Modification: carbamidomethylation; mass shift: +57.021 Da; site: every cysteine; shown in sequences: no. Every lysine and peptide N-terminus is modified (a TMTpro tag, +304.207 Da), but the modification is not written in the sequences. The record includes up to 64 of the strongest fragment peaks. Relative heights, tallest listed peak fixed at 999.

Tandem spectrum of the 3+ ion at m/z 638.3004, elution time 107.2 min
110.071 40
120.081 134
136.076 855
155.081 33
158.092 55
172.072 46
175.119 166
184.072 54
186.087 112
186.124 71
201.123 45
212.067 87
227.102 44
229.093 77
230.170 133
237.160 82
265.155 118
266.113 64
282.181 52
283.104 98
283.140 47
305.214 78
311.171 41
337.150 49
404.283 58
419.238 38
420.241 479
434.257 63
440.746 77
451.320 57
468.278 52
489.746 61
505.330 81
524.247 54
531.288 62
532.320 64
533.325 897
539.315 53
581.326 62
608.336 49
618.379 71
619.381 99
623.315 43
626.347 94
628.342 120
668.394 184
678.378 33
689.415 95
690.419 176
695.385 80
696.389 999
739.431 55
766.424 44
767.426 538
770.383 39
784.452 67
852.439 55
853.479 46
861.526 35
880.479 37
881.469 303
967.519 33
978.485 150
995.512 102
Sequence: YASPEMCFVFSDR (secure, 99%)
Formula: C79[13C]7H126N18[15N]2O25S2
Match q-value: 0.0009
From protein: Adenylosuccinate lyase (ADSL, P30566)
Taxon: Homo sapiens
Residues whose order the peaks leave open: P4-E5, M6-C7, F10-D12
Assignments:
110.071 40 none
120.081 134 immonium F
136.076 855 immonium Y
155.081 33 none
158.092 55 y1-NH3
172.072 46 none
175.119 166 y1
184.072 54 none
186.087 112 none
186.124 71 none
201.123 45 none
212.067 87 none
227.102 44 none
229.093 77 none
230.170 133 none
237.160 82 none
265.155 118 none
266.113 64 none
282.181 52 none
283.104 98 none
283.140 47 none
305.214 78 tag ion
311.171 41 none
337.150 49 none
404.283 58 none
419.238 38 none
420.241 479 none
434.257 63 none
440.746 77 none
451.320 57 none
468.278 52 b1
489.746 61 none
505.330 81 none
524.247 54 y4
531.288 62 none
532.320 64 none
533.325 897 none
539.315 53 b2
581.326 62 none
608.336 49 b3-H2O
618.379 71 none
619.381 99 none
623.315 43 y5
626.347 94 b3
628.342 120 none
668.394 184 none
678.378 33 none
689.415 95 none
690.419 176 none
695.385 80 none
696.389 999 none
739.431 55 none
766.424 44 none
767.426 538 none
770.383 39 y6
784.452 67 none
852.439 55 b5
853.479 46 none
861.526 35 none
880.479 37 none
881.469 303 none
967.519 33 none
978.485 150 none
995.512 102 none

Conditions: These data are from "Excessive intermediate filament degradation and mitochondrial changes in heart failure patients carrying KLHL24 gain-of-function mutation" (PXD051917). Species of origin: Homo sapiens. Digestion enzyme: trypsin. The peptide ions were fragmented by HCD; the mass spectrometer was Orbitrap Exploris 480.